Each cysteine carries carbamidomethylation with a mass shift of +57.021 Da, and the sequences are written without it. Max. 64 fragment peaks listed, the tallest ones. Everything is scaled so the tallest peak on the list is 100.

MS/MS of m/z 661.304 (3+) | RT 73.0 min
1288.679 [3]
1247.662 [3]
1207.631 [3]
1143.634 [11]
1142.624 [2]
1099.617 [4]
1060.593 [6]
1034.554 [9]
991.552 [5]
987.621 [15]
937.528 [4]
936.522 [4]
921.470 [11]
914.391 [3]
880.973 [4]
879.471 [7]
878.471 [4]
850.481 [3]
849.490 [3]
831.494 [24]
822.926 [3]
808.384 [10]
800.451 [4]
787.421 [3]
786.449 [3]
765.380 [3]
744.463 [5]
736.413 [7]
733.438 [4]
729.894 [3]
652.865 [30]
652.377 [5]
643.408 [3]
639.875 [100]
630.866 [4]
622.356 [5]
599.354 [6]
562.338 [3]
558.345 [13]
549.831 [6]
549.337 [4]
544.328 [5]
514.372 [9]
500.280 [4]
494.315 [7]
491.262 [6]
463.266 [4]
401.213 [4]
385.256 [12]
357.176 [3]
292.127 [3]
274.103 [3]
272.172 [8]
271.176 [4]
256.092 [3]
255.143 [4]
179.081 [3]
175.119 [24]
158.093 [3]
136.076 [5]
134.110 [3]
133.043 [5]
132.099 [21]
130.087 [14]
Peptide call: (me2+4)-ADSAACCDYSLHVDIPR - probable
Modified residues: a deuterated dimethyl label on the N-terminus
Elemental formula: C82H124[2H]4N24O29S2
Intensity explained: 23%
Backbone bonds with an ion: 8 of 16
From protein: Dihydropyrimidinase-related protein 4 (Dpysl4, O35098)
Measured neutral mass: 1980.890 Da
Marked peaks: 175.119 [y1]; 272.172 [y2]; 385.256 [y3]; 500.280 [y4]; 599.354 [y5]; 736.413 [y6]; 849.490 [y7]; 936.522 [y8]; 158.093 [y1-17]; 255.143 [y2-17]; 831.494 [y7-18]; 256.092 [int(DSA-18)]; 274.103 [int(DSA)]; 133.043 [immonium C(cam)]; 136.076 [immonium Y]; 937.528 [y8 13C]

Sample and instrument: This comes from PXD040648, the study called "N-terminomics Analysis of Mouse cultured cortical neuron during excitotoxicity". The analysed material came from Mus musculus. Conditions of this sample: strain: C57BL/6; material: primary cortical neurons (embryonic, 7 days in vitro); medium: neurobasal medium with B27; extract: N-terminal peptide enrichment (TAILS); fraction: fraction 1. enzyme=trypsin. Fragment spectra were generated by HCD and measured on LTQ Orbitrap.